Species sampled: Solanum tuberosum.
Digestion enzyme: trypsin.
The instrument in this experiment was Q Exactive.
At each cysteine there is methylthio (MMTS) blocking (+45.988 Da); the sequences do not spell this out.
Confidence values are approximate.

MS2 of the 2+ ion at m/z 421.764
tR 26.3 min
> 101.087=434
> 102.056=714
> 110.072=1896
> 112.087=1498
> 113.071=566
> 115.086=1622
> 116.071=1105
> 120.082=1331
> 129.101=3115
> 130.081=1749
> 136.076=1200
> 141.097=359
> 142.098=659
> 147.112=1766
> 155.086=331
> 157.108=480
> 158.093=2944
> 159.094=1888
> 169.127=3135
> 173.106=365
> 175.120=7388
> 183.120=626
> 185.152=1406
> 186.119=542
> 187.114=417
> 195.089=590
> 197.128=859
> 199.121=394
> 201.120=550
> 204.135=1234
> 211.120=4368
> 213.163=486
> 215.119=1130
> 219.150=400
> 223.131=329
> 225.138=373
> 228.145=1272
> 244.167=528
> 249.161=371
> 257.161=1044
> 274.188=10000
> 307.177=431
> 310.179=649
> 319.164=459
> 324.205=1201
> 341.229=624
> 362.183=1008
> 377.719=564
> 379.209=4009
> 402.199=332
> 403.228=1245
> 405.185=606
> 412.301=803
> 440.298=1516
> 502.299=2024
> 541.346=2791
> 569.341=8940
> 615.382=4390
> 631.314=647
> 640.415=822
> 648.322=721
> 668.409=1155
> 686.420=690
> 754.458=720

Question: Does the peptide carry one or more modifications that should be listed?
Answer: No, none to report.

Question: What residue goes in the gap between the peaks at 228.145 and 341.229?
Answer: They sit 113.084 apart, and that matches leucine or isoleucine (L/I) (residue mass 113.084).

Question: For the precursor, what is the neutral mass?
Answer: From (m/z − 1.00728) × 2 we get 841.513 Da.

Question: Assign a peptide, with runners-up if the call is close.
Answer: ARLVEVR - 98%

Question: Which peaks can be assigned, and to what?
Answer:
mz,ion
175.120,y1
274.188,y2
403.228,y3
502.299,y4
615.382,y5
228.145,b2
341.229,b3
440.298,b4
569.341,b5
668.409,b6
157.108,y1-18
158.093,y1-17
257.161,y2-17
754.458,y6-17
211.120,b2-17
324.205,b3-17
412.301,a4
541.346,a5
640.415,a6
102.056,E immonium
112.087,R-17 immonium

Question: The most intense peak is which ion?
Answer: Peak m/z 274.188 -> y2: the last 2 residues (VR), charge 1+.

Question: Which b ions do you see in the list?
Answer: b2, b3, b4, b5 and b6.